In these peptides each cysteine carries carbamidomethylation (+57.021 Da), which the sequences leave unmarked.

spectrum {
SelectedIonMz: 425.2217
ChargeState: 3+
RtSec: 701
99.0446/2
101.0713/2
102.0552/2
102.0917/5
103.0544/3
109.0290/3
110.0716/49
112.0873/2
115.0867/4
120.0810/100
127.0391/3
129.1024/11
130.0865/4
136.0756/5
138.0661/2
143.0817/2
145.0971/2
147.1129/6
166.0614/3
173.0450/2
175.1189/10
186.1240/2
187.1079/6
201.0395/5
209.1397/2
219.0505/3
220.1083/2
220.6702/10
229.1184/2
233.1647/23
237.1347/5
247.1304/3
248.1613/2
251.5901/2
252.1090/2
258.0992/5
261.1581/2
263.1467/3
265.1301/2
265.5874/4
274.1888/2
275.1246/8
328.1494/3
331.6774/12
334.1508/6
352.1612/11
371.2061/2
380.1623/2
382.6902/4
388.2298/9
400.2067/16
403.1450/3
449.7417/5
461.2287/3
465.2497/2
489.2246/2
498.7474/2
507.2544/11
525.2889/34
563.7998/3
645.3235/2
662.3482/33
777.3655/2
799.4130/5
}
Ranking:
- FIDVHHHNVR (confidence 99%)
PTMs: none | Mass error: -3.4 ppm | Bond coverage: 9 of 9 | Measured neutral mass: 1272.643 Da | Order not fixed by the main ion series: none
Fragment annotation:
175.12,y1
274.19,y2
388.23,y3
525.29,y4
263.15,y4²⁺
662.35,y5
331.68,y5²⁺
799.41,y6
400.21,y6²⁺
449.74,y7²⁺
507.25,y8²⁺
563.80,y9²⁺
261.16,b2
371.21,y3-NH3
645.32,y5-NH3
233.16,a2
209.14,int. VH-CO
229.12,int. ID
237.13,int. VH
247.13,int. HH-CO
252.11,int. HN
275.12,int. HH
352.16,int. DVH
110.07,immonium H
112.09,immonium R-NH3
120.08,immonium F

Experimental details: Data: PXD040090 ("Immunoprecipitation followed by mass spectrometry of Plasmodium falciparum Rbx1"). The sample derives from Plasmodium falciparum 3D7. Interaction partners of the Plasmodium falciparum RING-box protein Rbx1 were identified by Myc-Trap immunoprecipitation from parasites episomally expressing myc-tagged PfRbx1. Wild type D10 parasites processed the same way served as the control, with three experiments each. Sample details: genotype: episomal PfRbx1-myc expression; treatment: Myc-Trap immunoprecipitation; extract: anti-Myc immunoprecipitate eluate. Digestion was done with trypsin. Acquisition details: instrument Q Exactive HF, fragmentation HCD.